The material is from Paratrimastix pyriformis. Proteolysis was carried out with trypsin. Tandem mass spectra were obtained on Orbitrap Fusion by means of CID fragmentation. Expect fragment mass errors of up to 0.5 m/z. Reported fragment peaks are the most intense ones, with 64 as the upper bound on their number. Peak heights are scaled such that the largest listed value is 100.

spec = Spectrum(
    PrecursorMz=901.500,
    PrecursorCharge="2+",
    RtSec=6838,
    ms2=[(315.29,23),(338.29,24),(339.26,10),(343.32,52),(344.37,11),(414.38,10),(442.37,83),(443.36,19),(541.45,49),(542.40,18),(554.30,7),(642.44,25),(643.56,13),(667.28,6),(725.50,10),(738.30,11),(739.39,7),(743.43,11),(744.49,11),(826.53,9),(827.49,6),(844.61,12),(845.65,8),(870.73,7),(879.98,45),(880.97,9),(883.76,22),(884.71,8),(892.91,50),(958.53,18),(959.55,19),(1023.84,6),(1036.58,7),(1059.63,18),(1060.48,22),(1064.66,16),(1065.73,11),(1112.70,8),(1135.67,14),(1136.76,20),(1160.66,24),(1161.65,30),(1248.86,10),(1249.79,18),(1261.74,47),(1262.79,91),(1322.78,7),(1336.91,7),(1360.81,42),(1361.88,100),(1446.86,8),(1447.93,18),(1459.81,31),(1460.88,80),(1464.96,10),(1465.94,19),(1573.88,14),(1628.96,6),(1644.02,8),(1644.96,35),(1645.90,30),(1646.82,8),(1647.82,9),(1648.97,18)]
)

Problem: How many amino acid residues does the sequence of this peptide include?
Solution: The peptide has 14 residues.

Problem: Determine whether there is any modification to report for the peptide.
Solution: Yes. Modification entry: a TMT 6/10/11-plex tag on the N-terminus.

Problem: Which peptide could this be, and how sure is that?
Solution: (+229.16)-LVVTTTGYALSEYR (confidence 99%)

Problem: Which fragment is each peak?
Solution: 442.37 = b2, 343.32 = b1, 892.91 = precursor-H2O^2+, 541.45 = b3, 1261.74 = y11, 1360.81 = y12, 1459.81 = y13, 642.44 = b4, 338.29 = y2, 1160.66 = y10, 315.29 = a1, 443.36 = b2 13C, 958.53 = y8, 1059.63 = y9, 542.40 = b3 13C, 1064.66 = b8, 1135.67 = b9, 643.56 = b4 13C, 844.61 = b6, 743.43 = b5, 1065.73 = b8 13C, 738.30 = y6, 1248.86 = b10, 414.38 = a2, 725.50 = b5-H2O, 1464.96 = b12, 826.53 = b6-H2O, 845.65 = b6 13C, 1446.86 = b12-H2O, 554.30 = y4, 739.39 = y6 13C, 827.49 = b6-H2O 13C, 667.28 = y5

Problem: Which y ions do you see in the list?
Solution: y2, y4, y5, y6, y8, y9, y10, y11, y12 and y13.

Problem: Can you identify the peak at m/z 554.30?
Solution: It is y4 at m/z 554.30: the last 4 residues (SEYR), charge 1+.

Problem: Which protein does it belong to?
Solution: CUB domain-containing protein (PAPYR_7795, A0ABQ8UC56), residues 336 to 349; the same sequence is also encoded elsewhere (other genes: 1).